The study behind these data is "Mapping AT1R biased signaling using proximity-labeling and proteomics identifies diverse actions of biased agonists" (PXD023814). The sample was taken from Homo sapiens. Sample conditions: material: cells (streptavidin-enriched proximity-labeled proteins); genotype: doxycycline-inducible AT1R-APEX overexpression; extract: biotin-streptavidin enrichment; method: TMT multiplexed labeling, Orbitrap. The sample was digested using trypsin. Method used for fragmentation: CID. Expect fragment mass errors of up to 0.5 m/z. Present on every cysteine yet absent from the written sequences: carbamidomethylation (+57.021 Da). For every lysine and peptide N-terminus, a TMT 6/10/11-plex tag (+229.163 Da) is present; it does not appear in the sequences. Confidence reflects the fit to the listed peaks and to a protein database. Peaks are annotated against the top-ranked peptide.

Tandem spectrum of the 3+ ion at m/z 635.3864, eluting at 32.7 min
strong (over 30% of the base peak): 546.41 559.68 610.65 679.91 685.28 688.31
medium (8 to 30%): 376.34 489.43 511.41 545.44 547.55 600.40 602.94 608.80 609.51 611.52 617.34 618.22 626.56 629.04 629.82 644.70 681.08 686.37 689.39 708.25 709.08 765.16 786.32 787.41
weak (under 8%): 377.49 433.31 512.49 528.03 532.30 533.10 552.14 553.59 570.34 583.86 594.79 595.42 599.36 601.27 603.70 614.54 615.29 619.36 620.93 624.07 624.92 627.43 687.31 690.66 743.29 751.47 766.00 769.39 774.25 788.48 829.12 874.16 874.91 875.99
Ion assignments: y1 +K 376.34, y2 +L 489.43, y3 +G 546.41, y4 +A 617.34, y5 +A 688.31, y6 +V 787.41, y8++ +PH 511.41, y10++ +TP 610.65, b3 +QIV 570.34, b4 +D 685.28, b5 +T 786.32, b9++ 608.80, b10++ +A 644.70, b11++ +A 679.91, y9++ or b8++ 559.68, b12++ or y12-H2O++ 708.25, b13++ or y13-H2O++ 765.16, y1 isotope 377.49, y3 isotope 547.55, y4 isotope 618.22, b4 isotope 686.37, y5 isotope 689.39, y6 isotope 788.48
Peptide call: QIVDTPPHVAAGLK
Probability correct: 99%
Next best: nothing close
Modifications: only the fixed ones; Mass error: +4.0 ppm; Matched intensity: 68%; Cleavages seen: 10 of 13; Observed mass: 1903.137 Da; Order taken from the database: Q1-V3, P7-H8